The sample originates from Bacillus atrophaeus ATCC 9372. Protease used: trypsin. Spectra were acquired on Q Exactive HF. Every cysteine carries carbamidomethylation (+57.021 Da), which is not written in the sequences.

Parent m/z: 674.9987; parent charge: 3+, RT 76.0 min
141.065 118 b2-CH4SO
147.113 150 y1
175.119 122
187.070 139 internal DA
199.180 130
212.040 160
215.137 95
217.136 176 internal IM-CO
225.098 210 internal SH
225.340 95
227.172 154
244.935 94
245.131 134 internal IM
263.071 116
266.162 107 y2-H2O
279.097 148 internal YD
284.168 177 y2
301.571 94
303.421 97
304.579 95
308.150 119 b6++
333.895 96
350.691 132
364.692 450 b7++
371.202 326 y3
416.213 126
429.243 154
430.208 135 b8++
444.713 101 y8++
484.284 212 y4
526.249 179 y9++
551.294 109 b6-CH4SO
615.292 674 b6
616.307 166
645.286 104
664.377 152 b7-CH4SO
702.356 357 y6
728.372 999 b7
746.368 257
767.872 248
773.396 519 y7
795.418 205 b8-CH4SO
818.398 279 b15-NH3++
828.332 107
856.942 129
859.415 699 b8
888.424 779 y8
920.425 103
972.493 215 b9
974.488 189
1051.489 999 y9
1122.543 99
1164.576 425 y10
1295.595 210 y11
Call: M[+15.9949]GKGPQIMLYDASMISHK
Confidence in the match: almost certain
Alternative assignments: none close
PTMs: oxidation on M1
Molecular formula: C87H143N23O26S3
Share of listed intensity explained: 75%
Bonds covered: 11 of 17
Source protein: YsdC (BATR1942_12190, A0ABN3ZCD1)